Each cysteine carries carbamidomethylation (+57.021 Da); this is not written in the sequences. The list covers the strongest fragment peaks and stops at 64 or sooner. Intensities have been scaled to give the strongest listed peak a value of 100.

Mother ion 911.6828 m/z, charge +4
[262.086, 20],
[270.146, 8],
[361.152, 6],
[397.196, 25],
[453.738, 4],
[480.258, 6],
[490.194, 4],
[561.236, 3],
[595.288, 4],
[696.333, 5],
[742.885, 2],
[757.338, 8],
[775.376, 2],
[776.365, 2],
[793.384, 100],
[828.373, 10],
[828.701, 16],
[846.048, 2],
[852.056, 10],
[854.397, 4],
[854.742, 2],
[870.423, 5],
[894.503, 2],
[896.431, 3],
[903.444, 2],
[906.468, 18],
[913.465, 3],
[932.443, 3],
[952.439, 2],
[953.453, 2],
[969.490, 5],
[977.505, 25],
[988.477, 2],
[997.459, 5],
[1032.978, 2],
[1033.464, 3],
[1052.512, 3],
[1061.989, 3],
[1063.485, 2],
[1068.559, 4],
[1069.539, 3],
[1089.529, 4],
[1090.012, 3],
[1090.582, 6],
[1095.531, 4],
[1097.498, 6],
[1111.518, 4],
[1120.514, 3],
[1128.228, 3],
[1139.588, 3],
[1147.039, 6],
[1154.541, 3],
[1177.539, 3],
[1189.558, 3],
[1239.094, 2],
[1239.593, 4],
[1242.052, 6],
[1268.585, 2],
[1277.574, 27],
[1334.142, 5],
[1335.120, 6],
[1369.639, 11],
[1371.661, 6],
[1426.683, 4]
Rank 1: TCVEAMAATQGHTQSLHTNSLDEAIALPTDFSAR (0.90)
Mods: only the fixed ones
Error: -0.6 ppm
Explained intensity: 70%
Source protein: methylmalonyl-CoA mutase (mutB, Q1DA39)
Residues: 352-385
Organism: Myxococcus xanthus
Neutral mass: 3642.702 Da
Order not fixed by the main ion series: T1-C2, M6-S20, L21-D22, F31-R34
Fragment matches:
| m/z | ion |
|---|---|
| 793.384 | y7 |
| 1277.574 | b24 2+ |
| 397.196 | y7 2+ |
| 977.505 | y9 |
| 262.086 | b2 |
| 906.468 | y8 |
| 828.701 | b23 3+ M+1 |
| 1369.639 | b26 2+ |
| 852.056 | b24 3+ |
| 828.373 | b23 3+ |
| 480.258 | y4 |
| 361.152 | b3 |
| 1090.582 | y10 |
| 1242.052 | b23 2+ |
| 696.333 | y6 |
| 453.738 | y8 2+ |
| 595.288 | y5 |
| 1111.518 | b21-NH3 2+ |
| 490.194 | b4 |
| 1177.539 | b22 2+ |
| 1128.228 | y32 3+ |
| 561.236 | b5 |
| 1268.585 | b24-H2O 2+ |
| 775.376 | y7-H2O |
| 776.365 | y7-NH3 |
| 1063.485 | b20 2+ |
Further peaks fit a co-eluting peptide: YGGEEFAVVLPEDGPDK, 2+, precursor 911.43. Ions: y7 757.338, y8 870.423, b9 952.439, y9 969.490, y10 1068.559

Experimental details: Derived from Myxococcus xanthus DK 1622. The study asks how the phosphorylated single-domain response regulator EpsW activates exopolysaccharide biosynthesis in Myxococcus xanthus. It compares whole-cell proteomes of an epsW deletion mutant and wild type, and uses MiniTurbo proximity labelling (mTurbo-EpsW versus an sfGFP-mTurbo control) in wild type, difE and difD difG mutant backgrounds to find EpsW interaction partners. Recorded for this sample: strain: DK1622 background; material: cells. Peptides were produced with trypsin as the protease. MS2 spectra: HCD, acquired on Orbitrap Exploris 480.